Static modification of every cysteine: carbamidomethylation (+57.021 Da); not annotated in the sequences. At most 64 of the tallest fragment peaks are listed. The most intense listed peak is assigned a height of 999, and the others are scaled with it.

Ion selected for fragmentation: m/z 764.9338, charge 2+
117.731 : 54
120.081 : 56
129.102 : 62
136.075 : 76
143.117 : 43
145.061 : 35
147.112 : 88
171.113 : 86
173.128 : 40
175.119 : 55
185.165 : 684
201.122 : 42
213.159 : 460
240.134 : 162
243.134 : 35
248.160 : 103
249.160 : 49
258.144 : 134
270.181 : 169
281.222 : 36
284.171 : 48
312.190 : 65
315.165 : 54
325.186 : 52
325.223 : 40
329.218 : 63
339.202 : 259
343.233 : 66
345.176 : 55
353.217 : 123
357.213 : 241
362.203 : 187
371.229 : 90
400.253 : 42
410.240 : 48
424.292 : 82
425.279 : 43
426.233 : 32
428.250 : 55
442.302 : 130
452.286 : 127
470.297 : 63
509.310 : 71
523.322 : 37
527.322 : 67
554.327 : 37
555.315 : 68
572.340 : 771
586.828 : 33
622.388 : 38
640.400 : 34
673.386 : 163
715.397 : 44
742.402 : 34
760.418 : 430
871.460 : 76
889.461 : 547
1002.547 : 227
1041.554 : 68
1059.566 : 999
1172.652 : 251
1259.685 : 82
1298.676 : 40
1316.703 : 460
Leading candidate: VLGSLGLESTPINTK - 99%
Mods: none
Calculated monoisotopic mass: 1527.8508 Da
Share of listed intensity explained: 89%
Cleavages seen: 13 of 14
Protein: Prephenate/arogenate dehydrogenase domain-containing protein (AXG93_4324s1360, A0A176W000)
Protein positions: 257-271
Neutral mass: 1527.853 Da
What each peak is:
- y1-H2O, 129.102
- internal LG-CO, 143.117
- internal GS, 145.061
- y1, 147.112
- internal LG, 171.113
- internal SL-CO, 173.128
- a2, 185.165
- internal SL, 201.122
- b2, 213.159
- internal LGS-H2O, 240.134
- internal LE, 243.134
- y2, 248.160
- internal LGS, 258.144
- b3, 270.181
- internal TPI, 312.190
- internal GSLG, 315.165
- internal PIN, 325.186
- a4, 329.218
- b4-H2O, 339.202
- y3-NH3, 345.176
- b4, 357.213
- y3, 362.203
- internal LGSL, 371.229
- internal TPIN, 426.233
- a5, 442.302
- b5-H2O, 452.286
- b5, 470.297
- b6-H2O, 509.310
- b6, 527.322
- y5-H2O, 554.327
- y5-NH3, 555.315
- y5, 572.340
- y11^2, 586.828
- b7-H2O, 622.388
- b7, 640.400
- y6, 673.386
- y14^2, 715.397
- y7-H2O, 742.402
- y7, 760.418
- y8, 889.461
- y9, 1002.547
- y10-H2O, 1041.554
- y10, 1059.566
- y11, 1172.652
- y12, 1259.685
- y13, 1316.703

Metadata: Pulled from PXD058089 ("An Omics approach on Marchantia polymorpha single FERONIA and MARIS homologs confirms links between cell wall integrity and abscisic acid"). Organism(s): Marchantia polymorpha. Sample conditions: run type: fraction series; material: thallus with rhizoids; pooled conditions: Tak-1, Tak-2, Mpfer-1, Mpmri-1; extract: strong cation exchange fractionation; fraction: SCX fraction 7. Protease for the digest: trypsin. Which instrument and fragmentation? Q Exactive Plus and HCD.